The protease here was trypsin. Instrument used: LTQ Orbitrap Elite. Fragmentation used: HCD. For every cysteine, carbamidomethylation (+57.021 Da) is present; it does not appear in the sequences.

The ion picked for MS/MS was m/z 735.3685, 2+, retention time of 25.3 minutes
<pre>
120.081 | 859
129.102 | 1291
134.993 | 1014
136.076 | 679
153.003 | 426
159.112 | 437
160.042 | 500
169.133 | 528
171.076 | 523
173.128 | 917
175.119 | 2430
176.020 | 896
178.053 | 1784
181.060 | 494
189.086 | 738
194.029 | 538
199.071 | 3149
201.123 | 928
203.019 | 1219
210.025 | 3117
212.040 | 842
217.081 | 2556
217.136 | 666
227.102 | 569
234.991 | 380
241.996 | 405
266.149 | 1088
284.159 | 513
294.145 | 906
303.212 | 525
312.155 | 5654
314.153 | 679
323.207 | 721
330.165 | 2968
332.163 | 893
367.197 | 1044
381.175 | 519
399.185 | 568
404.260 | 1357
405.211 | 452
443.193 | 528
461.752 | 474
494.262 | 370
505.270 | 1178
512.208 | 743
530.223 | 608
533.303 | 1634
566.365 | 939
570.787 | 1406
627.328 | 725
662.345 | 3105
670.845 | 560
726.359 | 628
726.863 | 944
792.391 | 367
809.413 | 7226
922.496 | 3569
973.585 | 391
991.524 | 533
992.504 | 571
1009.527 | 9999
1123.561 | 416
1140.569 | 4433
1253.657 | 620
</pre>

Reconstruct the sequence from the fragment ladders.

Precursor at m/z 735.3685 and 2+, hence neutral mass 1468.722 Da.

y ladder from the C-terminus, baseline water + proton = 19.018:
y1 175.119: +156.101 = R
y2 303.212: +128.093 = K
y3 404.260: +101.048 = T
y4 533.303: +129.043 = E
y5 662.345: +129.042 = E
y6 809.413: +147.068 = F
y7 922.496: +113.083 = L/I
y8 1009.527: +87.031 = S
y9 1140.569: +131.042 = M
y10 1253.657: +113.088 = L/I
Gap between the last y ion and the whole peptide (MH+): 216.07 = a gap that fits D + T, or E + S (order open)

Reading from the N-terminal end, the b series starts at a proton (1.007):
b2 217.081: +216.074 = a gap that fits D + T, or E + S (order open)
b3 330.165: +113.084 = L/I

Sequence with mass gaps: (216.074 Da)LMSLFEETKR. Leu and Ile weigh the same, so both are written L.

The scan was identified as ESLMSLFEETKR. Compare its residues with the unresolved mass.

216.074 Da is ES, whose residues add up to 216.075.
The whole peptide comes to 1468.723 Da, against 1468.722 measured.

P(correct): 99%
Ion assignments:
y1: 175.119
y2: 303.212
y3: 404.260
y4: 533.303
y5: 662.345
y6: 809.413
y6 2+: 405.211
y7: 922.496
y7 2+: 461.752
y8: 1009.527
y8 2+: 505.270
y9: 1140.569
y9 2+: 570.787
y10: 1253.657
y10 2+: 627.328
y11 2+: 670.845
b2: 217.081
b3: 330.165
y6-NH3: 792.391
y8-H2O: 991.524
y8-NH3: 992.504
b2-H2O: 199.071
b3-H2O: 312.155
b4-H2O: 443.193
b5-H2O: 530.223
a2: 189.086
parent-H2O 2+: 726.359
int(SL-CO): 173.128
int(SL): 201.123
int(SLM-H2O): 314.153
int(SLM): 332.163
imm(F): 120.081
parent-H2O 2+ iso1: 726.863